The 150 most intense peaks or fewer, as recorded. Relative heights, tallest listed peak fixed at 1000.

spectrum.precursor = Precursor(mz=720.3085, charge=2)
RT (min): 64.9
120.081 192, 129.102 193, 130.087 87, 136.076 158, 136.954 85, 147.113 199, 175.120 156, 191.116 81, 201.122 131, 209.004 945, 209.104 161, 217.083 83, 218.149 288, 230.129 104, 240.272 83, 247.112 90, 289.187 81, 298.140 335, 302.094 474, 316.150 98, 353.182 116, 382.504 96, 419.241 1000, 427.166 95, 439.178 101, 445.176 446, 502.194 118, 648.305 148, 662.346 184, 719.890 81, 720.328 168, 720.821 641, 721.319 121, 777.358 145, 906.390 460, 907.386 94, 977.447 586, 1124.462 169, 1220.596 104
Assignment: ESVM[Oxidation]AEENDPFR
Assignment confidence: very high, 99%
Runners-up: none close
Elemental formula: C59H90N16O24S
Calculated monoisotopic mass: 1438.6035 Da
Share of listed intensity explained: 45%
Cleavages seen: 8 of 11
Precursor neutral mass: 1438.602 Da
Stretches of unproven order: E1-S2, N8-D9, P10-F11
Peak assignments: 419.241 (y3), 977.447 (y8), 906.390 (y7), 445.176 (b4-H2O), 298.140 (b3-H2O), 120.081 (immonium F), 1124.462 (y9), 175.120 (y1), 648.305 (y5), 777.358 (y6), 316.150 (b3), 907.386 (y7 iso1), 247.112 (VM[Oxidation] internal), 217.083 (b2)

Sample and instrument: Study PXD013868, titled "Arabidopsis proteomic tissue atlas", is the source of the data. organism=Arabidopsis thaliana. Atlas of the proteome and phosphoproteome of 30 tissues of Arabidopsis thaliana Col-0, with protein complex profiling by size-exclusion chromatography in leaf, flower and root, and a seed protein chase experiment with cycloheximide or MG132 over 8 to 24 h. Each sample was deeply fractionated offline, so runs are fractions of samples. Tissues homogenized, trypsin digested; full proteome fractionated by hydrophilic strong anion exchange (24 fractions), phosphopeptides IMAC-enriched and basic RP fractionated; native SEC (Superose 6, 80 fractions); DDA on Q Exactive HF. The sample was digested using trypsin. Mass spectrometer: Q Exactive HF. Fragmentation method: HCD.